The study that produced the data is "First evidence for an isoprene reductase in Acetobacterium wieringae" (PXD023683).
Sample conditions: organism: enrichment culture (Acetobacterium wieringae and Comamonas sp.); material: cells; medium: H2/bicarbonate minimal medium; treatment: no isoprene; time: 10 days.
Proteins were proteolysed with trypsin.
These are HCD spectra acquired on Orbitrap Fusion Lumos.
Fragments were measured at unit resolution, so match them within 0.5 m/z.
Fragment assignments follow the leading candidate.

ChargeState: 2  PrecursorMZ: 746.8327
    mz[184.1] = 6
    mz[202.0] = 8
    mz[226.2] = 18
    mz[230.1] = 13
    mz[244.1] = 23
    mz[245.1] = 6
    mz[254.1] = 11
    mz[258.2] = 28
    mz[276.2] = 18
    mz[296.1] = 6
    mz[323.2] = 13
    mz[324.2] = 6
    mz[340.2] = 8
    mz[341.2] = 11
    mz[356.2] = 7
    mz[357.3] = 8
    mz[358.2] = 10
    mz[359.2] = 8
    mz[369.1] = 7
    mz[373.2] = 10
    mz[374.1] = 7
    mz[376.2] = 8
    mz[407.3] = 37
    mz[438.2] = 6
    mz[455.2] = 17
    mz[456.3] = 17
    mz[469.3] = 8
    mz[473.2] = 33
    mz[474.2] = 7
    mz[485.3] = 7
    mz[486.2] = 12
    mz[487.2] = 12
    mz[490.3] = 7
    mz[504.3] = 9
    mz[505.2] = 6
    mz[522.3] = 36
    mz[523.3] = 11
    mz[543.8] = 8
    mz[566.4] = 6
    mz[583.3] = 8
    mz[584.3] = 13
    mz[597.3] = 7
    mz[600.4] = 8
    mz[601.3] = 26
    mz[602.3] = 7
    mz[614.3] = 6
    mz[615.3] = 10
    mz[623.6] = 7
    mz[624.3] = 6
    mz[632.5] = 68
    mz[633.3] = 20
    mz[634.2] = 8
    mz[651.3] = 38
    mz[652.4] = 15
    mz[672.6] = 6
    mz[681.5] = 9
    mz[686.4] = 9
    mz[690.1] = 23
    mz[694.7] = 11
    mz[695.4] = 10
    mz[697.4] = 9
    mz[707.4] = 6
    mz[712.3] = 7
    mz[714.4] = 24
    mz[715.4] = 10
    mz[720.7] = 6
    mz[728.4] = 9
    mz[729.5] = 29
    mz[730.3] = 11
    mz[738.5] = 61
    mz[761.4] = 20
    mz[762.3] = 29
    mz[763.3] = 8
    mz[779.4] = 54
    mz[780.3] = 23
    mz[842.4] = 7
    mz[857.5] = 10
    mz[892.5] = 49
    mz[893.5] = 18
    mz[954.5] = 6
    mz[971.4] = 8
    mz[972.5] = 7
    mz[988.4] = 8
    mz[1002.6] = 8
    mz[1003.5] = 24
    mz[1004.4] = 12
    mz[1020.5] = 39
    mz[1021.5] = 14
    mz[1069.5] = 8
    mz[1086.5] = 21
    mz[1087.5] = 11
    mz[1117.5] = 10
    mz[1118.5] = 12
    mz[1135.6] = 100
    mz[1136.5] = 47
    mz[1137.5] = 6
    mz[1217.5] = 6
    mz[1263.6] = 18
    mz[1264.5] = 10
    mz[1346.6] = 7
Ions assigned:
a(2) 202.0
b(2) 230.1
y(2)-H2O 258.2
y(2) 276.2
b(3)-H2O 340.2
b(3)-NH3 341.2
b(3) 358.2
y(3) 407.3
b(4)-H2O 455.2
b(4)-NH3 456.3
b(4) 473.2
b(4) M+1 474.2
b(8) 2+ 486.2
y(4)-H2O 504.3
y(4) 522.3
y(4) M+1 523.3
b(5)-H2O 583.3
b(5)-NH3 584.3
b(5) 601.3
b(5) M+1 602.3
y(10) 2+ 632.5
y(5) 651.3
y(5) M+1 652.4
a(6) 686.4
y(11) 2+ 690.1
b(6)-NH3 697.4
b(6) 714.4
b(6) M+1 715.4
y(6)-H2O 761.4
y(6)-NH3 762.3
y(6)-NH3 M+1 763.3
y(6) 779.4
y(6) M+1 780.3
b(7) 842.4
y(7) 892.5
y(7) M+1 893.5
b(8)-NH3 954.5
b(8) 971.4
y(8)-NH3 1003.5
y(8)-NH3 M+1 1004.4
y(8) 1020.5
y(8) M+1 1021.5
b(9)-NH3 1069.5
b(9) 1086.5
b(9) M+1 1087.5
y(9)-H2O 1117.5
y(9)-NH3 1118.5
y(9) 1135.6
y(9) M+1 1136.5
b(10) 1217.5
y(10) 1263.6
y(10) M+1 1264.5
b(11) 1346.6
Likeliest peptide: NDKDQIQEDMEK
Reliability: 99%
Modified residues: none; Monoisotopic mass: 1491.6511 Da; Mass error: -0.2 ppm; Bond coverage: 11 of 11; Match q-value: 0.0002; Order not fixed by the main ion series: none